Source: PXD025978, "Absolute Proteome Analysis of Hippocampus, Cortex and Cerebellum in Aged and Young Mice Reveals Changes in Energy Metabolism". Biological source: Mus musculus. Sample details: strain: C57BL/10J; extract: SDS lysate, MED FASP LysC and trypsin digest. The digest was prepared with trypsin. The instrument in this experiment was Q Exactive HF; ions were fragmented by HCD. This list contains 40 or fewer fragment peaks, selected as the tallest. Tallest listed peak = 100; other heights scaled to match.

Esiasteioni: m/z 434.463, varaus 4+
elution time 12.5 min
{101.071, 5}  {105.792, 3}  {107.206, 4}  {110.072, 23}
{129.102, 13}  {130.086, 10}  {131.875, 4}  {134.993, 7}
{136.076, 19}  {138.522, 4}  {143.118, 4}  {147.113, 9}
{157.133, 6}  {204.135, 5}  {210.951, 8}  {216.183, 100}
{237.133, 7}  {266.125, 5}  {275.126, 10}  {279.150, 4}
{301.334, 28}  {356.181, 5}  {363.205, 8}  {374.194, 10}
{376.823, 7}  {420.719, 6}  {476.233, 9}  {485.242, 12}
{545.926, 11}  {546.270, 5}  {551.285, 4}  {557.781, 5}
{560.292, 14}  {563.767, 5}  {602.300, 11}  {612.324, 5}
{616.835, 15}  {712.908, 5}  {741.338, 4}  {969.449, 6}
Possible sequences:
1) VHHQTYEDIDRHGK (prob. 99%)
PTMs: none
Molecular formula: C74H111N25O24
Theoretical neutral mass: 1733.8234 Da
Explained intensity: 38%
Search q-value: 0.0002
From protein: Small ribosomal subunit protein mS22 (Mrps22, Q9CXW2)
Residues: 244-257
Peak identities:
{101.071, 5} [Imm-Q]  {105.792, 3} [none]  {107.206, 4} [none]  {110.072, 23} [Imm-H]
{129.102, 13} [y1-H2O]  {130.086, 10} [y1-NH3]  {131.875, 4} [none]  {134.993, 7} [none]
{136.076, 19} [Imm-Y]  {138.522, 4} [none]  {143.118, 4} [none]  {147.113, 9} [y1]
{157.133, 6} [none]  {204.135, 5} [y2]  {210.951, 8} [none]  {216.183, 100} [none]
{237.133, 7} [b2]  {266.125, 5} [none]  {275.126, 10} [none]  {279.150, 4} [none]
{301.334, 28} [none]  {356.181, 5} [b3-H2O]  {363.205, 8} [y6++]  {374.194, 10} [b3]
{376.823, 7} [none]  {420.719, 6} [y7++]  {476.233, 9} [y8-H2O++]  {485.242, 12} [y8++]
{545.926, 11} [y13+++]  {546.270, 5} [none]  {551.285, 4} [none]  {557.781, 5} [none]
{560.292, 14} [none]  {563.767, 5} [none]  {602.300, 11} [none]  {612.324, 5} [y5]
{616.835, 15} [none]  {712.908, 5} [none]  {741.338, 4} [y12-NH3++]  {969.449, 6} [none]